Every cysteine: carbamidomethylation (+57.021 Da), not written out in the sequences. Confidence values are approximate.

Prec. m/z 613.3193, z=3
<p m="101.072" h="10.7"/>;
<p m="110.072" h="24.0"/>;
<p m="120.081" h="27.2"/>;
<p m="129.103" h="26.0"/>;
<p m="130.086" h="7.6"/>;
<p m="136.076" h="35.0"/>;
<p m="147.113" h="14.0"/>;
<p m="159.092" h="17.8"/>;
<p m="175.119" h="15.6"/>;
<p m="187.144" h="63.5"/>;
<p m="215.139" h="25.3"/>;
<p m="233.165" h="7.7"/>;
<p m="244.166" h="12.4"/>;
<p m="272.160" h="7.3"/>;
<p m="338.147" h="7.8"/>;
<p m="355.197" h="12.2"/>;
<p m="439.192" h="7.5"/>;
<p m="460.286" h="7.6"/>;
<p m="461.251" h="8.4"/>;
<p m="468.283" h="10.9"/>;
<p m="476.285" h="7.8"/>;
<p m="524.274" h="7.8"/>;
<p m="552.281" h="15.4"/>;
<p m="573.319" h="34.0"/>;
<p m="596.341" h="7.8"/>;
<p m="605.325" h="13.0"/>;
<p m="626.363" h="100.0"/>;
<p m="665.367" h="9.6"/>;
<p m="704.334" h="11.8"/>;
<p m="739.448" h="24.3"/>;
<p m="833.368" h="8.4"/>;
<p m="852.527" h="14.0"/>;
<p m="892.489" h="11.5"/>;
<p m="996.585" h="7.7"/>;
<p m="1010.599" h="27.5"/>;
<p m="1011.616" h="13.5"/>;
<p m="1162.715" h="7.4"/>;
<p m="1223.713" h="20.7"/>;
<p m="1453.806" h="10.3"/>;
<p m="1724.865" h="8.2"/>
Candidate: ITEAHIINLENEWQK [0.99]
Mods: none | Formula: C82H128N22O26 | Error: -0.5 ppm | Share of listed intensity explained: 39% | Cleavages seen: 9 of 14 | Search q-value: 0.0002 | Stretches of unproven order: E3-H5, I7-N8, N11-E12, W13-Q14
Assigned peaks:
147.11: y1
461.25: y3
704.33: y5
833.37: y6
1724.87: y14
215.14: b2
552.28: b5
665.37: b6
892.49: b8
129.10: y1-H2O
130.09: y1-NH3
187.14: a2
338.15: int EAH
439.19: int TEAH
101.07: imm. Q
110.07: imm. H
159.09: imm. W

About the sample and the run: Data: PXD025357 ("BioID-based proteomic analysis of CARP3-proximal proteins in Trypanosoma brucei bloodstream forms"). Organism(s): Trypanosoma brucei. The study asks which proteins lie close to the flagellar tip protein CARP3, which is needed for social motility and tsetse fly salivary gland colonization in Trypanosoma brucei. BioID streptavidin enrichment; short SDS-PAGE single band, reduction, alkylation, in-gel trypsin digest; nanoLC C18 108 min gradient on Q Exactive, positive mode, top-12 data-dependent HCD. Proteolysis: trypsin. Instrument = Q Exactive. The peak lists were processed by MaxQuant, which moves fragments of known charge to their 1+ m/z.